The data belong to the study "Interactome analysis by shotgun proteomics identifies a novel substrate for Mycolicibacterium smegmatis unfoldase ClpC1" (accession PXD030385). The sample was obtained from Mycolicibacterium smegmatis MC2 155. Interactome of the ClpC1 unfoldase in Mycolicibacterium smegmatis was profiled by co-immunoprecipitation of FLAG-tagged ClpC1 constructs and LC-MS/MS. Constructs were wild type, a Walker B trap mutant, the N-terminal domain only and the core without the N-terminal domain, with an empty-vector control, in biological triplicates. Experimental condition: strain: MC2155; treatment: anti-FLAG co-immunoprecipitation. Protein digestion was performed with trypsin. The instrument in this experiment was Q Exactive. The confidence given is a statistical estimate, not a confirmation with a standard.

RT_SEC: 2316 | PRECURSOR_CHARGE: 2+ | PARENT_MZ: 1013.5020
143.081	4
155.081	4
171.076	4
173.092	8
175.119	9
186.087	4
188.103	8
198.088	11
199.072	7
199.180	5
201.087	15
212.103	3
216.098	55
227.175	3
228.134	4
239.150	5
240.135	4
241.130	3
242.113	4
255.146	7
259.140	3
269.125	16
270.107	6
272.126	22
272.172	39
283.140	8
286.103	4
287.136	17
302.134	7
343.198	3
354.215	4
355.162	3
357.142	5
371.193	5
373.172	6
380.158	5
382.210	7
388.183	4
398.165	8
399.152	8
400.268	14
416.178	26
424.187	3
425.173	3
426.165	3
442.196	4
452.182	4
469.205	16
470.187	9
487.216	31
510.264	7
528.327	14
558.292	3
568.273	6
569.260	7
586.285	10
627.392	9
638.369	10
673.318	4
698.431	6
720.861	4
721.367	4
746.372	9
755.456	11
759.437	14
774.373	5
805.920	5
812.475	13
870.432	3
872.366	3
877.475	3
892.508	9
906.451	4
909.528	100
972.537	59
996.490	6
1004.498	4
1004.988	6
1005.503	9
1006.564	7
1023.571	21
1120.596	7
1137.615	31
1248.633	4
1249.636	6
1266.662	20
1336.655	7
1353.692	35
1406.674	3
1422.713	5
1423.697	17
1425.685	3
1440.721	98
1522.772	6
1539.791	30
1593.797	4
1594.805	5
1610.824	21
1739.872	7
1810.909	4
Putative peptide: NTAEAVSSENNPGGAVQKPR
Estimated confidence: 99%
Close rivals: none
Mods: none
Calculated mass: 2024.9875 Da
Precursor error: +0.9 ppm
Matched intensity: 82%
Backbone bonds with an ion: 18 of 19
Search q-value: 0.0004
Order not shown by the fragments: N1-T2
Ions assigned:
| m/z | ion |
|---|---|
| 155.081 | internal PG |
| 173.092 | internal TA |
| 175.119 | y(1) |
| 186.087 | internal GGA |
| 188.103 | a(2) |
| 198.088 | b(2)-H2O |
| 199.072 | b(2)-NH3 |
| 201.087 | internal AE |
| 212.103 | internal NP |
| 216.098 | b(2) |
| 228.134 | internal VQ |
| 255.146 | y(2)-NH3 |
| 259.140 | a(3) |
| 269.125 | b(3)-H2O |
| 270.107 | b(3)-NH3 |
| 272.126 | internal AEA |
| 272.172 | y(2) |
| 283.140 | internal PGGA |
| 287.136 | b(3) |
| 302.134 | internal TAE |
| 354.215 | internal QKP |
| 371.193 | internal AEAV |
| 373.172 | internal TAEA |
| 382.210 | internal PGGAV |
| 388.183 | a(4) |
| 398.165 | b(4)-H2O |
| 399.152 | b(4)-NH3 |
| 400.268 | y(3) |
| 416.178 | b(4) |
| 469.205 | b(5)-H2O |
| 470.187 | b(5)-NH3 |
| 487.216 | b(5) |
| 510.264 | internal PGGAVQ |
| 528.327 | y(4) |
| 558.292 | a(6) |
| 568.273 | b(6)-H2O |
| 569.260 | b(6)-NH3 |
| 586.285 | b(6) |
| 627.392 | y(5) |
| 673.318 | b(7) |
| 698.431 | y(6) |
| 720.861 | y(14)++ |
| 721.367 | y(14)++ isotope |
| 755.456 | y(7) |
| 805.920 | y(16)++ |
| 812.475 | y(8) |
| 870.432 | y(17)++ |
| 872.366 | b(9)-NH3 |
| 892.508 | y(9)-NH3 |
| 909.528 | y(9) |
| 1004.498 | prec-H2O++ |
| 1004.988 | prec-NH3++ |
| 1023.571 | y(10) |
| 1120.596 | y(11)-NH3 |
| 1137.615 | y(11) |
| 1249.636 | y(12)-NH3 |
| 1266.662 | y(12) |
| 1336.655 | y(13)-NH3 |
| 1353.692 | y(13) |
| 1422.713 | y(14)-H2O |
| 1423.697 | y(14)-NH3 |
| 1440.721 | y(14) |
| 1522.772 | y(15)-NH3 |
| 1539.791 | y(15) |
| 1593.797 | y(16)-NH3 |
| 1594.805 | y(16)-NH3 isotope |
| 1610.824 | y(16) |
| 1739.872 | y(17) |
| 1810.909 | y(18) |